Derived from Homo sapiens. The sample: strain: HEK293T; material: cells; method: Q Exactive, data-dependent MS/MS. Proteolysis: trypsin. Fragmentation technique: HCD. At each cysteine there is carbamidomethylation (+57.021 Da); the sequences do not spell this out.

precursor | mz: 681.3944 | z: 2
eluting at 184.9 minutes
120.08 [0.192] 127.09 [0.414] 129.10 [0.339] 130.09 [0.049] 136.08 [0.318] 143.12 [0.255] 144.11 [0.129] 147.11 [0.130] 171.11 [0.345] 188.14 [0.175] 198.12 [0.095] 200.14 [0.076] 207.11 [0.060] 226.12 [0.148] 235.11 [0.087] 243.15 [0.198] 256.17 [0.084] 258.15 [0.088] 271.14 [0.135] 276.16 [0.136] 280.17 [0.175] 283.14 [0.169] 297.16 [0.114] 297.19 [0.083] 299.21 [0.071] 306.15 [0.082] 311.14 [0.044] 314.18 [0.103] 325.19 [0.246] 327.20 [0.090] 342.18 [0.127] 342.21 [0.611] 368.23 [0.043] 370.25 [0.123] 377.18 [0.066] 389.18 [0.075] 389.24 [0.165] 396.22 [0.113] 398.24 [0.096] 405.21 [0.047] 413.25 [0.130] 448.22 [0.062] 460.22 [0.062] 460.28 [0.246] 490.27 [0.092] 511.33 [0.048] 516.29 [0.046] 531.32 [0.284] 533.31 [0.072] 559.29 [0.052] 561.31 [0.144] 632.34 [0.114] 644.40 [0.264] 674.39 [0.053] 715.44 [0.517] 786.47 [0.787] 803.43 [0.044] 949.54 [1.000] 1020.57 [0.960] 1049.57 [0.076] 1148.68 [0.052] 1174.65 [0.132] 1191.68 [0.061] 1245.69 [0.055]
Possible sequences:
- [Carbamyl]-VAKAYAALAALEK | 0.50
- VAK[Carbamyl]AYAALAALEK | 0.50
Same sequence; the site is what is uncertain.
Species: Homo sapiens | Measured neutral mass: 1360.774 Da
Peak identities, assuming the first: 129.10 y1-H2O, 130.09 y1-NH3, 136.08 imm. Y, 147.11 y1, 200.14 int(AK), 207.11 int(AY-CO), 235.11 int(AY), 256.17 int(AAL), 258.15 y2-H2O, 276.16 y2, 306.15 int(AYA), 325.19 b3-NH3, 327.20 int(AALA), 342.21 b3, 377.18 int(AYAA), 389.24 y3, 396.22 b4-NH3, 413.25 b4, 460.28 y4, 531.32 y5, 559.29 b5-NH3, 644.40 y6, 715.44 y7, 786.47 y8, 949.54 y9, 1020.57 y10, 1148.68 y11